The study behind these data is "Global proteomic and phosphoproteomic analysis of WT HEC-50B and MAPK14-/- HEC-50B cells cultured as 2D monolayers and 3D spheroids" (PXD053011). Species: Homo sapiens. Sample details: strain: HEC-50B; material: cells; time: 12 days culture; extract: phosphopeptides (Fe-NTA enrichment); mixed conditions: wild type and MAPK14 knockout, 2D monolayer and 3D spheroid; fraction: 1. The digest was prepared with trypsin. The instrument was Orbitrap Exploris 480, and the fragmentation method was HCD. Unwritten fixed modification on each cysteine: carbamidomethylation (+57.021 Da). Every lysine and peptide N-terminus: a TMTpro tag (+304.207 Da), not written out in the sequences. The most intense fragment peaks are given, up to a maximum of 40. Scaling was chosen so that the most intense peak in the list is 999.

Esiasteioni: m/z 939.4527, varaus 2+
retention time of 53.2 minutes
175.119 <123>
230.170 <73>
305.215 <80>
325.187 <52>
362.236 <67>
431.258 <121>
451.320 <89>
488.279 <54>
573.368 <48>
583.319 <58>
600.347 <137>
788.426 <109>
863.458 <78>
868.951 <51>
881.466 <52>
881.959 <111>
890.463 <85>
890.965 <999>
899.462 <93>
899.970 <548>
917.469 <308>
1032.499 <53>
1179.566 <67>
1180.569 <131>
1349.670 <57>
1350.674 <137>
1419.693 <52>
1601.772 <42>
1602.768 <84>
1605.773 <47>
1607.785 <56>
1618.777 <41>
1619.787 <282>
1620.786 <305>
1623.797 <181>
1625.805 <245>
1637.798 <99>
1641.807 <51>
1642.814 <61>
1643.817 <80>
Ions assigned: 175.119 (y1); 600.347 (y5); 788.426 (y7); 917.469 (y8); 1032.499 (y9); 1179.566 (y10); 1349.670 (y12); 362.236 (b1); 583.319 (y5-NH3); 899.462 (y8-H2O); 431.258 (b2-H3PO4); 488.279 (b3-H3PO4); 863.458 (b6-H3PO4); 890.463 (precursor-H3PO4 2+); 325.187 (internal PVQ); 305.215 (tag ion)
Best match: GS[Phospho]GIFDESTPVQTR (prob. 0.99)
Modifications: phosphorylation on S2
Elemental formula: C71[13C]7H126N19[15N]2O30P
Monoisotopic mass: 1876.8893 Da
Explained intensity: 29%
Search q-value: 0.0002
Protein match: Jupiter microtubule associated homolog 2 (JPT2, Q9H910)
Location: 68-81
Taxon: Homo sapiens
Precursor neutral mass: 1876.891 Da
Residues whose order the peaks leave open: G3-I4, S8-T9, P10-T13